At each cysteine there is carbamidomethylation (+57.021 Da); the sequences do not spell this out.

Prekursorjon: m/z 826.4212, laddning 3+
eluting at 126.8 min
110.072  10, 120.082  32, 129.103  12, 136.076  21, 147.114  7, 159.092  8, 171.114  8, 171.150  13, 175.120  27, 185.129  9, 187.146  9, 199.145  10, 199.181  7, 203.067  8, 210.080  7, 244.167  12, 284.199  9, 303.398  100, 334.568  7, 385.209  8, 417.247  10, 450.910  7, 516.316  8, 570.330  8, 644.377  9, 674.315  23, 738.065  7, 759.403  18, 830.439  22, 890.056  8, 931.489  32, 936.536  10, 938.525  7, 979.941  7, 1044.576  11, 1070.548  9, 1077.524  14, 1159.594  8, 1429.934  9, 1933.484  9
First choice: VVGDLAQFM[+15.9949]VQNDLTADQVLER [90%]
Modified residues: oxidation on M9
Chemical formula: C106H173N29O37S
Calculated monoisotopic mass: 2476.2268 Da
Precursor error: +6.0 ppm
Measured neutral mass: 2476.242 Da
Ions assigned: 120.082: immonium F | 171.150: a(2) | 175.120: y(1) | 199.145: b(2) | 385.209: VGDL internal | 417.247: y(3) | 516.316: y(4) | 644.377: y(5) | 759.403: y(6) | 830.439: b(8) | 931.489: y(8) | 1044.576: y(9) | 1159.594: y(10)

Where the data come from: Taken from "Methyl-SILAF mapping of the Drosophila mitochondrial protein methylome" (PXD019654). Taxon: Drosophila melanogaster. Cleavage enzyme: trypsin. Peptide fragmentation: HCD.